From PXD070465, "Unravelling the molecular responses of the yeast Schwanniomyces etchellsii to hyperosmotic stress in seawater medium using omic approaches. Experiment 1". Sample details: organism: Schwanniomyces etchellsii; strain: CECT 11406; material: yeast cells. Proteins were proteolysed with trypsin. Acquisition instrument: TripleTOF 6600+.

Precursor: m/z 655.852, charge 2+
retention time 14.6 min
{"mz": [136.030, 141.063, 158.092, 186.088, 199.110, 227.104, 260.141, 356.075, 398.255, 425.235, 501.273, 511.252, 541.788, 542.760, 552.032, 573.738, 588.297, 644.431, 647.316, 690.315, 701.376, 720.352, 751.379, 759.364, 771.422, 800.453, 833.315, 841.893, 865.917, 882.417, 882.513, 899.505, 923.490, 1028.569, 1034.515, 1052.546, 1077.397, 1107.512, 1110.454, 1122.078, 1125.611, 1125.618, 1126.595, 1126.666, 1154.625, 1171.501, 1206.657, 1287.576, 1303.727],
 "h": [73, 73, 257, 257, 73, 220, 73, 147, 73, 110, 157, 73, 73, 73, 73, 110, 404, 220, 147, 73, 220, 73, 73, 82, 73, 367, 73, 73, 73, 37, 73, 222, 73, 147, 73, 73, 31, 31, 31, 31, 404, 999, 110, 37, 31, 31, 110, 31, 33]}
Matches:
  NAPEVVLSEQPK [99%]
Mods: none
Share of listed intensity explained: 52%
Bond coverage: 7 of 11
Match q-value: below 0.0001
Order not shown by the fragments: N1-A2, E9-K12
Interpreted peaks: 1125.62 [y10] | 588.30 [y5] | 800.45 [y7] | 158.09 [a2] | 186.09 [b2] | 899.51 [y8] | 227.10 [int(PE)] | 701.38 [y6] | 501.27 [y4] | 1028.57 [y9] | 199.11 [int(PE-CO)] | 511.25 [b5]